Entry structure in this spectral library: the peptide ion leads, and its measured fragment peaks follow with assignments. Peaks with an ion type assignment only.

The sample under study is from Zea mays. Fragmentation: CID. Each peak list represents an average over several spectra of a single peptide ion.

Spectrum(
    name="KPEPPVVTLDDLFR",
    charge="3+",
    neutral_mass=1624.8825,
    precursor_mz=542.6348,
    data=[(435.2636, 14, "y3"), (452.2415, 28, "b4"), (550.2901, 31, "y4"), (648.3620, 90, "b6"), (665.3150, 100, "y5"), (747.4284, 58, "b7"), (778.3980, 56, "y6"), (830.4647, 19, "b8-H2O"), (848.4755, 22, "b8"), (879.4457, 68, "y7"), (978.5139, 16, "y8")]
)
Confidence: 0.99

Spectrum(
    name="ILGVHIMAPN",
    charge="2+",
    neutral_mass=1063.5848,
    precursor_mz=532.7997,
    data=[(199.1768, 5, "a2"), (230.1121, 33, "y2"), (251.1508, 5, "internal HI"), (284.1909, 6, "b3"), (294.1516, 12, "internal GVH"), (301.1477, 15, "y3"), (453.2225, 8, "internal HIMA"), (492.3256, 28, "a5"), (520.3173, 59, "b5"), (523.7948, 4, "precursor-H2O++"), (605.4020, 19, "a6"), (633.4026, 37, "b6"), (682.3236, 11, "y6"), (736.4455, 9, "a7"), (737.4579, 5, "a7 13C"), (764.4432, 52, "b7"), (781.3958, 6, "y7"), (807.4792, 19, "a8"), (817.4599, 4, "b8-H2O"), (821.3809, 11, "y8-NH3"), (835.4766, 100, "b8"), (838.4104, 28, "y8"), (934.4661, 6, "y9-NH3"), (951.4997, 19, "y9")]
)
Confidence: 0.99

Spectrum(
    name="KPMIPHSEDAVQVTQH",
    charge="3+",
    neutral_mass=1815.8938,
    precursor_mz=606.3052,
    data=[(284.1439, 28, "y2"), (385.1829, 36, "y3"), (439.2320, 23, "internal PMIP"), (470.2704, 44, "b4"), (518.2488, 40, "b9++"), (553.7541, 40, "b10++"), (595.2703, 69, "y5-NH3"), (600.2942, 37, "precursor-H2O+++"), (603.3014, 59, "b11++"), (612.3056, 59, "y5"), (665.7922, 37, "y12-NH3++"), (674.3069, 44, "y12++"), (693.3544, 26, "y6-H2O"), (694.3684, 64, "y6-NH3"), (704.3789, 65, "b6"), (711.3748, 24, "y6"), (730.8585, 32, "y13++"), (758.3687, 97, "b14-H2O++"), (782.4107, 35, "y7"), (836.3812, 38, "y15-NH3++"), (844.8967, 100, "y15++"), (897.4305, 75, "y8"), (1106.5225, 27, "b10"), (1113.4954, 42, "y10")]
)
Confidence: 0.99